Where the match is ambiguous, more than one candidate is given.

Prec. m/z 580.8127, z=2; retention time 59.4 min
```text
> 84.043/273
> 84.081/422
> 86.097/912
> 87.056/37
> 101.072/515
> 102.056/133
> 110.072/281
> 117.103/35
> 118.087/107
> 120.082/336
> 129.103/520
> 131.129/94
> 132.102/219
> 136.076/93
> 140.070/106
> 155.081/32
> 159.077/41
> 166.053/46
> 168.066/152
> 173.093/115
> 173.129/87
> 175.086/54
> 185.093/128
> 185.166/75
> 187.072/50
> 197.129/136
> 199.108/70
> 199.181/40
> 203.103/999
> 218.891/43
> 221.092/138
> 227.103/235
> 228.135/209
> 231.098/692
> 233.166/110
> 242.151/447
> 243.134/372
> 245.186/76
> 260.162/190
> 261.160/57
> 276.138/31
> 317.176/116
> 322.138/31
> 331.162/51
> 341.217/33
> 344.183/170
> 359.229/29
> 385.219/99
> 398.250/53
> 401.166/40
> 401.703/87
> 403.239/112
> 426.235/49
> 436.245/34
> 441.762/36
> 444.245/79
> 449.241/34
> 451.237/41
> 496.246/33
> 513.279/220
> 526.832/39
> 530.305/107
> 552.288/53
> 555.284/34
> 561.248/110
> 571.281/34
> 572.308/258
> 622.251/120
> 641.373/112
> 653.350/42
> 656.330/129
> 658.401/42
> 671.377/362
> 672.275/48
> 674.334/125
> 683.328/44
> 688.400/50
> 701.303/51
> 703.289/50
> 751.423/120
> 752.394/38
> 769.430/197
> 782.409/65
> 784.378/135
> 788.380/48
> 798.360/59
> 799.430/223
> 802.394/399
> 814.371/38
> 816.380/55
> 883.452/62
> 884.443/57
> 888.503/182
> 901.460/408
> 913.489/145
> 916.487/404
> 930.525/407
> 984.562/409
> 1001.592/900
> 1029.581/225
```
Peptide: TESDKLQVQI [0.99]
Theoretical neutral mass: 1159.6085 Da | Mass error: +2.0 ppm | Backbone bonds with an ion: 6 of 9 | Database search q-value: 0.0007
Peak annotations: imm(E-H2O) = 84.04; imm(K-NH3) = 84.08; imm(L/I) = 86.10; imm(Q) = 101.07; imm(E) = 102.06; y1 = 132.10; a2 = 203.10; b2 = 231.10; y2-H2O = 242.15; y2-NH3 = 243.13; y2 = 260.16; int SDK = 331.16; y3-H2O = 341.22; y3 = 359.23; b7 2+ = 401.70; int SDKL = 444.25; b8 2+ = 451.24; b5 = 561.25; prec-NH3 2+ = 572.31; b6-H2O = 656.33; b6 = 674.33; b7-H2O = 784.38; b7 = 802.39; b8-H2O = 883.45; b8-NH3 = 884.44; b8 = 901.46; y8-NH3 = 913.49; y8 = 930.53

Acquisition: Sample organism: Homo sapiens. Recorded for this sample: extract: MHC class I immunoprecipitated peptides. There was no protease digestion in this experiment. Analysis was carried out on orbitrap.